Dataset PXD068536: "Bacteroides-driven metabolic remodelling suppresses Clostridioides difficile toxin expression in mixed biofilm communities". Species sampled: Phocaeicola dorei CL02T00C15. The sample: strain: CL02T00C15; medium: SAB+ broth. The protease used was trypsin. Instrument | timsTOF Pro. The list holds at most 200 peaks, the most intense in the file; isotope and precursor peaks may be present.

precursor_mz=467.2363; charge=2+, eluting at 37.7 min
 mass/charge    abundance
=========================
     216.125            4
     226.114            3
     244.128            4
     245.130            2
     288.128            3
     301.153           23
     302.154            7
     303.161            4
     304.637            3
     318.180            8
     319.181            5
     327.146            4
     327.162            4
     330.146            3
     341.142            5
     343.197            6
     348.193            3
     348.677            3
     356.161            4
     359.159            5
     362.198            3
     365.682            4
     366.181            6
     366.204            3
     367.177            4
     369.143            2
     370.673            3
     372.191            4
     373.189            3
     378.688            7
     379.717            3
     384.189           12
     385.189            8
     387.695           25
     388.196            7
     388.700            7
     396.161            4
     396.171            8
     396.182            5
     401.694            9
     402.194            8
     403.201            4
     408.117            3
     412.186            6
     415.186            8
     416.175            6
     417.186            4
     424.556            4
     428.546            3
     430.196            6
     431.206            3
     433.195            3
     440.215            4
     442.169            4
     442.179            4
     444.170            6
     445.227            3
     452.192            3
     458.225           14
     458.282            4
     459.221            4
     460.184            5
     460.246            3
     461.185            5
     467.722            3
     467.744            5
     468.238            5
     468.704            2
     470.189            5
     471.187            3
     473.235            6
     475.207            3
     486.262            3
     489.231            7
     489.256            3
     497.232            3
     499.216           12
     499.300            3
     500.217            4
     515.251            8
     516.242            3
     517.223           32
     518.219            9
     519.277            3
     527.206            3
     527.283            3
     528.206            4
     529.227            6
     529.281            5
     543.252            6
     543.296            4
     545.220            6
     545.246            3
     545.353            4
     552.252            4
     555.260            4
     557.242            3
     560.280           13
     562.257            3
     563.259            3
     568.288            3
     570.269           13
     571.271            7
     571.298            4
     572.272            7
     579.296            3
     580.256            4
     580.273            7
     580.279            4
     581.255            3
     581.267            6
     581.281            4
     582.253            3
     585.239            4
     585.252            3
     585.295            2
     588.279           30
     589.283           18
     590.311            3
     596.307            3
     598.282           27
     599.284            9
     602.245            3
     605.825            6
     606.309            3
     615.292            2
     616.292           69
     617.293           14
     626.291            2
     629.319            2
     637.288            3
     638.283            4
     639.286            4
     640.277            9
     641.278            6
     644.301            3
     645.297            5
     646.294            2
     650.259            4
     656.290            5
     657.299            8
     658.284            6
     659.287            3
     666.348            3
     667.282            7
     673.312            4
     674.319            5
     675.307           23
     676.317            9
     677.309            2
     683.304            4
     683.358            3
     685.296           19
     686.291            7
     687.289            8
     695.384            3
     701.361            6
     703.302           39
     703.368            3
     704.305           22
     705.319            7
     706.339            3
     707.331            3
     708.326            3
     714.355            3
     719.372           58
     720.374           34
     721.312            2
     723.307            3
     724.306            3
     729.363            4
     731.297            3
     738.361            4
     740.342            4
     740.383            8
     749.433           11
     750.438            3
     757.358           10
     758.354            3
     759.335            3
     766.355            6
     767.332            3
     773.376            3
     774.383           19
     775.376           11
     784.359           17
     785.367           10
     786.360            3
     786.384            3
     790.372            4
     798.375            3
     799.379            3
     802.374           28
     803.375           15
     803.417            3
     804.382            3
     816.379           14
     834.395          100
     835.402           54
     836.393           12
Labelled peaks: 834.395 -> y7, 616.292 -> b6, 719.372 -> y6, 835.402 -> y7 M+1, 720.374 -> y6 M+1, 802.374 -> b7, 598.282 -> b6-H2O, 301.153 -> KDG internal, 774.383 -> a7, 784.359 -> b7-H2O, 803.375 -> b7 M+1, 617.293 -> b6 M+1, 458.225 -> b4, 816.379 -> y7-H2O, 785.367 -> b7-H2O M+1, 599.284 -> b6-H2O M+1, 401.694 -> b7 2+, 402.194 -> b7 2+ M+1, 318.180 -> y2, 515.251 -> b5, 302.154 -> KDG internal M+1, 416.175 -> DKDG internal, 701.361 -> y6-H2O, 343.197 -> b3, 460.184 -> DGTW internal, 359.159 -> DKD internal, 440.215 -> b4-H2O, 497.232 -> b5-H2O, 804.382 -> b7 M+2
Rank 1: VDKDGTWL
ID confidence: firm, 99%
Modifications: none; Theoretical neutral mass: 932.4603 Da; Mass error: -2.5 ppm; Share of listed intensity explained: 38%; Bonds covered: 7 of 7; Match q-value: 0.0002; Observed mass: 932.458 Da; Order not shown by the fragments: none